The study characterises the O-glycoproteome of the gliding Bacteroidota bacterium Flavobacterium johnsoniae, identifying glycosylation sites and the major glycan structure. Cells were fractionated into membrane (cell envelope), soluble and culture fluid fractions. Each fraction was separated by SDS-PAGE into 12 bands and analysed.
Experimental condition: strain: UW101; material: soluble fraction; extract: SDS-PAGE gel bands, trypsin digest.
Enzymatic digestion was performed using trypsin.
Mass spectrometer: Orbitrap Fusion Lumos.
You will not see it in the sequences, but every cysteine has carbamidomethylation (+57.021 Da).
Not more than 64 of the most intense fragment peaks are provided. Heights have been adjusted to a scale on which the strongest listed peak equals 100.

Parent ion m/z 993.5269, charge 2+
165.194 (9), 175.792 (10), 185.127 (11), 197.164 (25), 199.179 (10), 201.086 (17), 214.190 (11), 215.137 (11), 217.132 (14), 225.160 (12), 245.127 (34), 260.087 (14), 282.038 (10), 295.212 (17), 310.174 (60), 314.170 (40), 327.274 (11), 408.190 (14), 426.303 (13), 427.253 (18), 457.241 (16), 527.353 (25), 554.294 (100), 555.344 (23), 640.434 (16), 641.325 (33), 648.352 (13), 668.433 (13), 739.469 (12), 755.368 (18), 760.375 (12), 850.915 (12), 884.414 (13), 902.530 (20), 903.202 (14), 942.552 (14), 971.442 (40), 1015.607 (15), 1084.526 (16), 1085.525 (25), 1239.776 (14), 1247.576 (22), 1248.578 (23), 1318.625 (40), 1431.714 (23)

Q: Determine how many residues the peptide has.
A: It contains 17 residues.

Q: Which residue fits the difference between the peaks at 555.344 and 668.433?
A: The spacing of 113.089 matches leucine or isoleucine (L/I), whose residue mass is 113.084.

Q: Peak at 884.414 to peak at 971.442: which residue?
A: Measured gap 87.028 versus residue mass 87.032: a match to serine (S).

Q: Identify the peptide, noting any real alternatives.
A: KLAELLAYISENSPFYK 0.99

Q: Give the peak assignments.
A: 185.13 is internal LA, 201.09 is internal AE, 214.19 is a2, 217.13 is internal PF-28, 225.16 is b2-17, 245.13 is internal PF, 295.21 is b3-18, 310.17 is y2, 314.17 is internal LAE, 408.19 is internal PFY, 427.25 is internal LAEL, 457.24 is y3, 527.35 is a5, 554.29 is y4, 555.34 is b5, 640.43 is a6, 641.33 is y5, 668.43 is b6, 739.47 is b7, 755.37 is y6, 884.41 is y7, 902.53 is b8, 971.44 is y8, 1015.61 is b9, 1084.53 is y9, 1247.58 is y10, 1248.58 is y10 M+1, 1318.63 is y11, 1431.71 is y12

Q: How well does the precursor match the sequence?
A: The calculated value is m/z 993.5328, and the resulting error is -5.9 ppm.

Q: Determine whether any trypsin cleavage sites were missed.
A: 1 skipped, after K1.

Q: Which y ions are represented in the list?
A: y2, y3, y4, y5, y6, y7, y8, y9, y10, y11 and y12.

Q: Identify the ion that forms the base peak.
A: At m/z 554.294 the ion is y4, which denotes the last 4 residues (PFYK), charge 1+.